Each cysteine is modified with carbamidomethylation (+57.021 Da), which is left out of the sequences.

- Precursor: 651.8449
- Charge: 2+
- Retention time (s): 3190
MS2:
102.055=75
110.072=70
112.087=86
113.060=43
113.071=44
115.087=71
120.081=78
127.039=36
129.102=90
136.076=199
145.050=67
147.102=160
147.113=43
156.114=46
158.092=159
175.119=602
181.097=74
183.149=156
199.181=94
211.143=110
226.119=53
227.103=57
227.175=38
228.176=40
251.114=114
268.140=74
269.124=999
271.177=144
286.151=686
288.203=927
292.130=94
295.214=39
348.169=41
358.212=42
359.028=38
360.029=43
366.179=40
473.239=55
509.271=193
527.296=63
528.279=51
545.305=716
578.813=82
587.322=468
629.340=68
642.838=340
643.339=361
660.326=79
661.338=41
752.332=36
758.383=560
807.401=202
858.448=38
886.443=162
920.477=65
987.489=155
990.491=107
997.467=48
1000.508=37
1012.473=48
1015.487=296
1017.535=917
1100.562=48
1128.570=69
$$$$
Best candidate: ERPLFDQELR - 99%
Chemical formula: C57H91N17O18
Calculated mass: 1301.6728 Da
Matched intensity: 82%
Backbone bonds with an ion: 9 of 9
Observed mass: 1301.675 Da
Residues whose order the peaks leave open: none
Fragment matches: 102.055 a1; 112.087 immonium R-17; 120.081 immonium F; 158.092 y1-17; 175.119 y1; 183.149 PL-28 internal; 211.143 PL internal; 268.140 b2-18; 269.124 b2-17; 271.177 y2-17; 286.151 b2; 288.203 y2; 358.212 PLF internal; 366.179 b3-17; 473.239 PLFD internal; 509.271 y8(2+); 527.296 y4-18; 528.279 y4-17; 545.305 y4; 578.813 y9-17(2+); 587.322 y9(2+); 642.838 p-18(2+); 643.339 p-18(2+)+i; 660.326 y5; 758.383 b6; 807.401 y6; 858.448 a7; 886.443 b7; 920.477 y7; 987.489 a8; 997.467 b8-18; 1000.508 y8-17; 1015.487 b8; 1017.535 y8; 1128.570 b9

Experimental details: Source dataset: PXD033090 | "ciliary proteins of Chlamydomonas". In terms of species, the sample is from Chlamydomonas reinhardtii. Conditions of this sample: strain: 21gr (CC-1690, mt+); genotype: wild type; material: cilia. Enzymatic digestion was performed using trypsin. Data were collected with HCD fragmentation on Q Exactive HF.